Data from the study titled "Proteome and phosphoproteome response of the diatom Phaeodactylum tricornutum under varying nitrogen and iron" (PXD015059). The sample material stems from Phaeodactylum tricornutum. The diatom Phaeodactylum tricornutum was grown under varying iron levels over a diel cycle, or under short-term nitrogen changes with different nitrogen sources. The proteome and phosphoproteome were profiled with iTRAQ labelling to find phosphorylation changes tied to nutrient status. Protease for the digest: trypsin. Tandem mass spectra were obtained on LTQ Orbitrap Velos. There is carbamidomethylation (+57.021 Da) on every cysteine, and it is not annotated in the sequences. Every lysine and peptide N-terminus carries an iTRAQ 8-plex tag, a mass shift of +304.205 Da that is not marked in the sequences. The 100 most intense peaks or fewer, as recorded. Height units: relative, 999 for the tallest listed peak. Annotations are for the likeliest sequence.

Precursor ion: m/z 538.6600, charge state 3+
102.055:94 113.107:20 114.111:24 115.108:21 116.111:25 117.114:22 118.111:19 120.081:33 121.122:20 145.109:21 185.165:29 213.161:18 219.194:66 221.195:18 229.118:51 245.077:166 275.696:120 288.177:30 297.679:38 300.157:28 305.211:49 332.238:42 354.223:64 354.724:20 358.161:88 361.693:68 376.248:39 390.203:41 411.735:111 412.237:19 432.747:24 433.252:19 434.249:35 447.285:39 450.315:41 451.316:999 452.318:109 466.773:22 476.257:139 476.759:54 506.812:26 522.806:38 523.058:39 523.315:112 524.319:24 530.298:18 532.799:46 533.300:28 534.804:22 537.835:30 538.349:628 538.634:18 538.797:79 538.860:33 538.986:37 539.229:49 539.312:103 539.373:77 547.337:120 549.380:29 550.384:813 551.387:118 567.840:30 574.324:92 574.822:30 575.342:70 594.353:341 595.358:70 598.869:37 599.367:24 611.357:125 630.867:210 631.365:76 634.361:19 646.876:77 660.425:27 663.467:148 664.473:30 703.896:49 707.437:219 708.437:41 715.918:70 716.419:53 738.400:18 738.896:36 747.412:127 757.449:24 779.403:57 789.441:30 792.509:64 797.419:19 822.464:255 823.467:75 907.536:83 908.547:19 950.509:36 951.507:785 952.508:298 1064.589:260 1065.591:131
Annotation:
451.316 → y1
550.384 → y2
275.696 → y2²⁺
663.467 → y3
332.238 → y3²⁺
792.509 → y4
907.536 → y5
523.315 → b2
594.353 → b3
707.437 → b4
822.464 → b5
951.507 → b6
1064.589 → b7
185.165 → int. LV-CO
213.161 → int. LV
229.118 → int. LD
245.077 → int. DE
300.157 → int. ALD
358.161 → int. LDE
102.055 → imm(E)
305.211 → tag ion
113.107 → reporter ion
114.111 → reporter ion
115.108 → reporter ion
116.111 → reporter ion
117.114 → reporter ion
118.111 → reporter ion
121.122 → reporter ion
452.318 → y1 M+1
524.319 → b2 M+1
551.387 → y2 M+1
595.358 → b3 M+1
664.473 → y3 M+1
708.437 → b4 M+1
823.467 → b5 M+1
908.547 → y5 M+1
952.508 → b6 M+1
1065.591 → b7 M+1
Ranking: {"FAALDELVK": "confident"}
Chemical formula: C61[13C]14H124N16[15N]2O20
Error: -4.2 ppm
Share of listed intensity explained: 61%
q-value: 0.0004
From protein: ENTH domain-containing protein (PHATRDRAFT_45658, B7FYF4)
Protein positions: 398-406
Species: Phaeodactylum tricornutum
Precursor neutral mass: 1612.958 Da
Order not fixed by the main ion series: F1-A2